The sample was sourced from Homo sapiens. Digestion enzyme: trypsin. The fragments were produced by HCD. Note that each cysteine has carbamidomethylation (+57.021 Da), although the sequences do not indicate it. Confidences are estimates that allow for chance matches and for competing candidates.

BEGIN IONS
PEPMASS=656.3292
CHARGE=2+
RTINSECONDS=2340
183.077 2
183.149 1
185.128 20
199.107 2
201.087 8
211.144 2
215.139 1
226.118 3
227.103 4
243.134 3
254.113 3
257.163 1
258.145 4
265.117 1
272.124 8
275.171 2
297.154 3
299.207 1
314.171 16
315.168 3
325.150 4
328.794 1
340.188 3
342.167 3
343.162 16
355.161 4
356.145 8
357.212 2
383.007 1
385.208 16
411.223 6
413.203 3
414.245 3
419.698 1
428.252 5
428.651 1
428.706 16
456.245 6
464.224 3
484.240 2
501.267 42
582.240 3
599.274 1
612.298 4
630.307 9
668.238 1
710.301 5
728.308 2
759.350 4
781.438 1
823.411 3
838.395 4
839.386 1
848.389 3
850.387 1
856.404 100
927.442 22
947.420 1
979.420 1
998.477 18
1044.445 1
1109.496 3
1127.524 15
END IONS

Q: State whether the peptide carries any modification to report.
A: Yes, list deamidation on Q7.

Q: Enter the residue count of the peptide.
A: It contains 12 residues.

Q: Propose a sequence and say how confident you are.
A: AIEAAPQ[+0.9840]EPEQK
Chance of being right: 0.99

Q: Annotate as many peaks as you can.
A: int EA-H2O = 183.08 | b2 = 185.13 | int PQ[+0.9840]-CO = 199.11 | int EA = 201.09 | int IE-CO = 215.14 | int PQ[+0.9840] = 227.10 | int IE = 243.13 | int EAA-H2O = 254.11 | y2-H2O = 257.16 | y2-NH3 = 258.15 | int EAA = 272.12 | y2 = 275.17 | b3 = 314.17 | int PEQ = 355.16 | int PQ[+0.9840]E = 356.15 | a4 = 357.21 | b4 = 385.21 | y7-H2O++ = 419.70 | a5 = 428.25 | y7++ = 428.71 | b5 = 456.25 | y8++ = 464.22 | y4-NH3 = 484.24 | y4 = 501.27 | int PQ[+0.9840]EPE = 582.24 | y5-H2O = 612.30 | y5 = 630.31 | int PQ[+0.9840]EPEQ = 710.30 | y6 = 759.35 | y7-H2O = 838.40 | y7 = 856.40 | y8 = 927.44 | y9 = 998.48 | y10 = 1127.52

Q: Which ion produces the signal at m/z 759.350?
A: mz=759.350; ion=y6; description=the last 6 residues (QEPEQK), charge 1+